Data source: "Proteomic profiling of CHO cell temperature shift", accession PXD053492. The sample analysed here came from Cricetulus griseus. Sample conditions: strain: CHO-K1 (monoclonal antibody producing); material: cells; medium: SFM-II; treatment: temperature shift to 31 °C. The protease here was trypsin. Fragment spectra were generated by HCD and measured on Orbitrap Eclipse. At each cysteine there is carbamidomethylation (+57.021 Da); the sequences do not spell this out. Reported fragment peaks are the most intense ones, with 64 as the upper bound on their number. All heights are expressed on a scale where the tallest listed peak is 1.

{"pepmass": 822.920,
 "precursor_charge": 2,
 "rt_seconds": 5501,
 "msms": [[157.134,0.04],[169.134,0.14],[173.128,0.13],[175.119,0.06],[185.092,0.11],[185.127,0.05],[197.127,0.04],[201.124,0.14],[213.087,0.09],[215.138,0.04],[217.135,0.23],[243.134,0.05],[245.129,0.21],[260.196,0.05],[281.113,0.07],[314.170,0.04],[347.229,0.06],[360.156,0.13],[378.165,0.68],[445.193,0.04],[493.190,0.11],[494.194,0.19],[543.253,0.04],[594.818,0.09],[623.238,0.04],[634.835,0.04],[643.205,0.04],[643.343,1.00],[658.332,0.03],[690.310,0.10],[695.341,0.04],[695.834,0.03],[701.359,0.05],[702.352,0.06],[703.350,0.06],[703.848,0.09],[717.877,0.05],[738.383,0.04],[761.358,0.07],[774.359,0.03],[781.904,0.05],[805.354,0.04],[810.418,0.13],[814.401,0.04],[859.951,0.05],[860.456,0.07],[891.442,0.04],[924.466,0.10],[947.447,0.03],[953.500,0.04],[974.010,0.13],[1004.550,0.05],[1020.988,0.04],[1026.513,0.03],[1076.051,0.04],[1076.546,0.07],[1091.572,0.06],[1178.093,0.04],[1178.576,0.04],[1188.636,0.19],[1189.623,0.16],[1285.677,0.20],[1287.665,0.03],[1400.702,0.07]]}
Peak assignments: 217.135 -> a(2), 245.129 -> b(2), 260.196 -> y(2), 347.229 -> y(3), 360.156 -> b(3), 594.818 -> y(11)(2+), 634.835 -> y(12)-NH3(2+), 643.343 -> y(12)(2+), 814.401 -> parent-NH3(2+), 1004.550 -> y(9), 1091.572 -> y(10), 1188.636 -> y(11), 1285.677 -> y(12), 1400.702 -> y(13)
Possible sequences:
1) LMDPPSNEAVMLSIK | 99%
Elemental formula: C71H121N17O23S2
Calculated mass: 1643.8263 Da
Share of listed intensity explained: 38%
Observed mass: 1643.825 Da
Residues the ladder does not order: L1-M2, N7-L12, I14-K15